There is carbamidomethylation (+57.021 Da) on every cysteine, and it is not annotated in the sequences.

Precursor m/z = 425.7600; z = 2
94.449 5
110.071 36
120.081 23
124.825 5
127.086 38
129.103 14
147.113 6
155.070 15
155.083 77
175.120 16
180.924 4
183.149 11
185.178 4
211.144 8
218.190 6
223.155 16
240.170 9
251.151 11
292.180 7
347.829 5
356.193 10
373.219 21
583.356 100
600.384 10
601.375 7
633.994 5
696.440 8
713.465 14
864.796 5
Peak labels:
a2+: 127.09
b2+: 155.08
y1+: 175.12
internal-PL-CO: 183.15
internal-PL: 211.14
a3+: 240.17
y5++: 292.18
y5+: 583.36
y6+: 696.44
Plausible peptides: {"GPLPTLPR": 0.85}
Modified residues: none
Formula: C39H67N11O10
Precursor error: -2.1 ppm
Cleavages seen: 3 of 7
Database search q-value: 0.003

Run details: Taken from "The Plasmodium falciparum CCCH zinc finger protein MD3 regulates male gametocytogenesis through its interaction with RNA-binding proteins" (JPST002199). Conditions of this sample: organism: Plasmodium falciparum. Proteins were cut into peptides with trypsin. Fragmentation | HCD.